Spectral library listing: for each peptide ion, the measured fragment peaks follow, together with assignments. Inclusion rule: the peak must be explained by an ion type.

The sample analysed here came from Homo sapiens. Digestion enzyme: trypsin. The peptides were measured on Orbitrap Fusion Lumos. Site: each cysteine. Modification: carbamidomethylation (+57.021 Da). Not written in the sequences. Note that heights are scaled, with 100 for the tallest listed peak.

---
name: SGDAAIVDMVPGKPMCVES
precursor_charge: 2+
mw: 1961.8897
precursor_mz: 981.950
peak_list:
- [186.123, 4, "internal GK"]
- [256.165, 6, "internal AAI"]
- [260.087, 9, "b3"]
- [283.176, 34, "internal PGK"]
- [313.114, 7, "b4-H2O"]
- [315.128, 5, "internal GDAA"]
- [331.125, 9, "b4"]
- [346.141, 3, "internal VDM"]
- [374.165, 8, "a5"]
- [384.150, 16, "b5-H2O"]
- [402.162, 38, "b5"]
- [487.252, 5, "a6"]
- [488.203, 11, "internal PMCV"]
- [497.239, 3, "b6-H2O"]
- [511.268, 5, "internal PGKPM"]
- [515.247, 21, "b6"]
- [614.311, 4, "b7"]
- [617.244, 7, "internal PMCVE"]
- [671.298, 8, "internal PGKPMC"]
- [711.330, 5, "b8-H2O"]
- [722.284, 31, "y6"]
- [729.347, 9, "b8"]
- [850.377, 8, "y7"]
- [860.378, 8, "b9"]
- [1004.454, 100, "y9"]
- [1103.523, 12, "y10"]
- [1234.561, 6, "y11"]
- [1349.594, 11, "y12"]
- [1448.655, 14, "y13"]
- [1561.761, 6, "y14"]
Confidence in the match: 99%

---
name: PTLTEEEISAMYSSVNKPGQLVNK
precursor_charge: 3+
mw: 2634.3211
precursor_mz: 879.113
peak_list:
- [171.112, 32, "a2"]
- [181.096, 38, "b2-H2O"]
- [199.107, 40, "b2"]
- [261.155, 39, "y2"]
- [294.181, 38, "b3-H2O"]
- [312.191, 16, "b3"]
- [755.438, 100, "y7"]
- [782.364, 15, "b7-H2O"]
- [800.368, 36, "b7"]
- [818.427, 16, "y15²⁺"]
- [861.941, 21, "y16²⁺"]
- [997.574, 36, "y9"]
- [1053.500, 16, "b10-H2O"]
- [1183.672, 29, "y11"]
- [1270.702, 42, "y12"]
- [1433.764, 36, "y13"]
- [1564.790, 18, "y14"]
- [1722.881, 20, "y16"]
Confidence in the match: 99%

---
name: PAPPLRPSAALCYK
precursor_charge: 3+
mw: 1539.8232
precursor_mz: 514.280
peak_list:
- [130.086, 8, "y1-NH3"]
- [133.042, 6, "immonium C(cam)"]
- [136.075, 17, "immonium Y"]
- [141.102, 52, "a2"]
- [147.112, 18, "y1"]
- [169.097, 32, "b2"]
- [308.197, 10, "internal PPL"]
- [310.176, 18, "y2"]
- [425.900, 8, "y11³⁺"]
- [458.252, 59, "y12³⁺"]
- [470.207, 12, "y3"]
- [589.824, 5, "y10²⁺"]
- [638.347, 96, "y11²⁺"]
- [678.360, 6, "y12-NH3²⁺"]
- [686.873, 100, "y12²⁺"]
- [722.390, 27, "y13²⁺"]
- [909.447, 5, "y8"]
- [1275.679, 8, "y11"]
Confidence in the match: 99%

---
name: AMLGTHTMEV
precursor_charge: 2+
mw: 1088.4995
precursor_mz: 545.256
peak_list:
- [104.053, 5, "immonium M"]
- [110.071, 14, "immonium H"]
- [118.086, 17, "y1"]
- [175.090, 100, "a2"]
- [203.085, 45, "b2"]
- [229.118, 24, "y2-H2O"]
- [296.135, 9, "internal GTH"]
- [397.182, 14, "internal GTHT"]
- [409.219, 8, "internal LGTH"]
- [616.276, 9, "y5"]
- [756.339, 7, "y7-H2O"]
- [774.342, 28, "y7"]
- [825.368, 6, "b8-H2O"]
- [843.379, 7, "b8"]
- [869.415, 14, "y8-H2O"]
- [887.424, 54, "y8"]
- [972.421, 14, "b9"]
Confidence in the match: 99%